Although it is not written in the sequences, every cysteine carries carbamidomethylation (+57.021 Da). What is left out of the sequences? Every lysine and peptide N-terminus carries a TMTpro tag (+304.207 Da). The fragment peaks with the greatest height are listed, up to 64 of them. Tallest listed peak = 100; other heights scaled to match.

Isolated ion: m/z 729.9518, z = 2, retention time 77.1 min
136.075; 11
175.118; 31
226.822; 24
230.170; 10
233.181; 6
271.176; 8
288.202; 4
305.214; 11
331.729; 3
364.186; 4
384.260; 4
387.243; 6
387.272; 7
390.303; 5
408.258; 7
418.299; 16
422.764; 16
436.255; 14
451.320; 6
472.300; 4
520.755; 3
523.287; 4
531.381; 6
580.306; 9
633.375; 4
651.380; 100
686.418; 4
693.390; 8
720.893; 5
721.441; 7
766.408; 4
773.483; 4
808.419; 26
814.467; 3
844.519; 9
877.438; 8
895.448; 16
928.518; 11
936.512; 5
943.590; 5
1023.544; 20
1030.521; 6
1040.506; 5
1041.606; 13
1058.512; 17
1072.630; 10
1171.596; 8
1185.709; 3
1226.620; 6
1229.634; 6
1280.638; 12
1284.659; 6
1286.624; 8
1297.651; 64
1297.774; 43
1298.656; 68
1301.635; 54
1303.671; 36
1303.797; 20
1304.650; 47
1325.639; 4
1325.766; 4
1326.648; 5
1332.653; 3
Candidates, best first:
1. LINQAVEIVR [good]
Modified residues: only the fixed ones; Theoretical neutral mass: 1457.8891 Da; Share of listed intensity explained: 16%; Measured neutral mass: 1457.889 Da
Fragment matches: 175.118 y1 | 418.299 b1 | 1041.606 y9 | 305.214 whole tag | 928.518 y8 | 1072.630 b7 | 844.519 b5 | 721.441 prec-NH3²⁺ | 387.272 y3 | 531.381 b2 | 390.303 a1 | 943.590 b6 | 686.418 y6 | 773.483 b4 | 1185.709 b8
Further peaks fit a co-eluting peptide: MSGIDSYLLR, 2+, precursor 729.90. Ions: 288.202 y2 | 523.287 b2 | 580.306 b3 | 651.380 y5 | 693.390 b4 | 766.408 y6 | 808.419 b5 | 895.448 b6 | 936.512 y8 | 1023.544 y9 | 1058.512 b7 | 1171.596 b8

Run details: For digestion, trypsin was used. What were the spectra measured on? Orbitrap Fusion Lumos.